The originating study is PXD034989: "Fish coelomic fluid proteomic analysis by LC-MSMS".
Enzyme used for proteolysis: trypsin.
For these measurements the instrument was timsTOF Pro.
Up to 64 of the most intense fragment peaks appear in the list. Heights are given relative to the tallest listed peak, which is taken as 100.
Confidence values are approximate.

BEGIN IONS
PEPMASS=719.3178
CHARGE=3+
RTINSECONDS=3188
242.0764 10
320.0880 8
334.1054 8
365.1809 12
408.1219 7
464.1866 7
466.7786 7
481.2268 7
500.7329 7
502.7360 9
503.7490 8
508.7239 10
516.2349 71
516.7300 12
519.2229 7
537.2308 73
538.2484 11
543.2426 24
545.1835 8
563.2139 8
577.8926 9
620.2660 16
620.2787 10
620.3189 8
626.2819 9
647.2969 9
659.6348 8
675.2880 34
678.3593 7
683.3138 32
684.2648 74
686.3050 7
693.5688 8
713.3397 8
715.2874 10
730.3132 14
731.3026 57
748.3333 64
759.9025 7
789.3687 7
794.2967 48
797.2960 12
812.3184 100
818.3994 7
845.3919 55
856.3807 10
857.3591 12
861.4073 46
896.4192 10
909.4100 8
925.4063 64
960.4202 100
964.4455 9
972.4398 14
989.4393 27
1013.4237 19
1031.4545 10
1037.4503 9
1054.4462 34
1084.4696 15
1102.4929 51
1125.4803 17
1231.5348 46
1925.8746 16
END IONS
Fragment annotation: 365.1809 y3 +SMK, 537.2308 y5 +GD, 684.2648 y6 +M[Oxidation], 812.3184 y7 +Q, 925.4063 y8 +L, 1054.4462 y9 +E, 1125.4803 y10 +A, 675.2880 b5, 845.3919 b7 +GI, 960.4202 b8 +D, 1031.4545 b9 +A, 516.2349 b9^2+, 1102.4929 b10 +A, 1231.5348 b11 +E, 519.2229 y5-H2O, 620.2660 y6-CH4SO, 861.4073 y8-CH4SO, 408.1219 b3-NH3, 545.1835 b4-NH3, 715.2874 b6-NH3, 896.4192 b8-CH4SO, 647.2969 a5, 320.0880 int. M[Oxidation]GD, 334.1054 int. DSM
Candidate: NYM[Oxidation]HIGIDAAELQM[Oxidation]GDSMK (prob. 99%)
PTMs: oxidation on M3 and oxidation on M14; Chemical formula: C89H142N24O32S3; Monoisotopic mass: 2154.9384 Da; Precursor error: -3.2 ppm; Explained intensity: 60%; Cleavages seen: 10 of 18; Precursor neutral mass: 2154.932 Da; Residues the ladder does not order: N1-I5, G6-I7, G15-D16, S17-K19